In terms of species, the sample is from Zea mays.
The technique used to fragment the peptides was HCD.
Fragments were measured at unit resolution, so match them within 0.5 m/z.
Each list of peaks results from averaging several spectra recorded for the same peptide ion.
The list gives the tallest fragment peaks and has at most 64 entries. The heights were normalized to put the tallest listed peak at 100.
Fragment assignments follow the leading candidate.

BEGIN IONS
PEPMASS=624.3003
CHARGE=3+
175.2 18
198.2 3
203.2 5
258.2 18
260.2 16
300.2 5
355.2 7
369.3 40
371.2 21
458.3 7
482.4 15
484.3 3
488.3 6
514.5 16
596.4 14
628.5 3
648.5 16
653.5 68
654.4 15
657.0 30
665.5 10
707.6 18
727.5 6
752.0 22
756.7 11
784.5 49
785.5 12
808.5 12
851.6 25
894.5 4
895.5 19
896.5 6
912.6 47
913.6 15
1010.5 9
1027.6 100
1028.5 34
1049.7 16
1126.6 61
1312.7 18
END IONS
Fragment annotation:
175.2 y1 +R
369.3 y3 +HG
482.4 y4 +I
596.4 y5 +N
653.5 y6 +G
784.5 y7 +M
912.6 y8 +Q
1027.6 y9 +D
514.5 y9^2
1126.6 y10 +V
1312.7 y11 +W
657.0 y11^2
707.6 y12^2 +T
458.3 b5
752.0 b14^2
894.5 y8-H2O
895.5 y8-NH3
1010.5 y9-NH3
727.5 b7-H2O
654.4 y6 isotope
785.5 y7 isotope
896.5 y8-NH3 isotope
913.6 y8 isotope
1028.5 y9 isotope
ID: DAGLTTWVDQMGNIHGR (confidence 0.99)
PTMs: none
Chemical formula: C79H123N25O26S
Cleavages seen: 11 of 16